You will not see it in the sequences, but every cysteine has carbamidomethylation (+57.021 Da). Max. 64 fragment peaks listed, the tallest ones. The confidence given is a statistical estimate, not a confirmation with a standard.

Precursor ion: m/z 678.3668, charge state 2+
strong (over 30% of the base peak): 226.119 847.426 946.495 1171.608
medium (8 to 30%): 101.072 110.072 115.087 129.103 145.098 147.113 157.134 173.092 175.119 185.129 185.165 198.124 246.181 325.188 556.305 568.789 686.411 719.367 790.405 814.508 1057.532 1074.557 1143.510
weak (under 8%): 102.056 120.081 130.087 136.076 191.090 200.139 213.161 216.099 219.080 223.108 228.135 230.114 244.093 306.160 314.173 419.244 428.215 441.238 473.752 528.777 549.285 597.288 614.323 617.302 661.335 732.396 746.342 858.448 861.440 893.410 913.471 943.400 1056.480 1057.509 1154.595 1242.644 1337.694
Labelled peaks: [(1171.608, "y10"), (847.426, "y7"), (946.495, "y8"), (226.119, "internal PQ"), (1074.557, "y9"), (175.119, "y1"), (157.134, "a2"), (1057.532, "y9-NH3"), (110.072, "imm(H)"), (185.129, "b2"), (325.188, "internal PQV"), (101.072, "imm(Q)"), (719.367, "y5"), (198.124, "internal PQ-CO"), (556.305, "y4"), (790.405, "y6"), (136.076, "imm(Y)"), (1242.644, "y11"), (228.135, "internal QV"), (306.160, "y2"), (419.244, "y3"), (473.752, "y8 2+"), (200.139, "internal QV-CO")]
Top hit: IAPQVGAYHLMR
Reliability: almost certain, 99%
Alternatives: none
Modified residues: none
Elemental formula: C61H98N18O15S
Monoisotopic mass: 1354.7180 Da
Mass error: +0.8 ppm
Intensity explained: 67%
Observed mass: 1354.719 Da

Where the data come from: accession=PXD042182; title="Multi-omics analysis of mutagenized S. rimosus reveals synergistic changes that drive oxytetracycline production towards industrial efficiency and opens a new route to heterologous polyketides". This one is from Streptomyces rimosus subsp. rimosus. Experimental condition: material: cells. Digested with trypsin. Run on Q Exactive HF. Where isotope peaks gave a fragment's charge, it was converted to its singly charged m/z.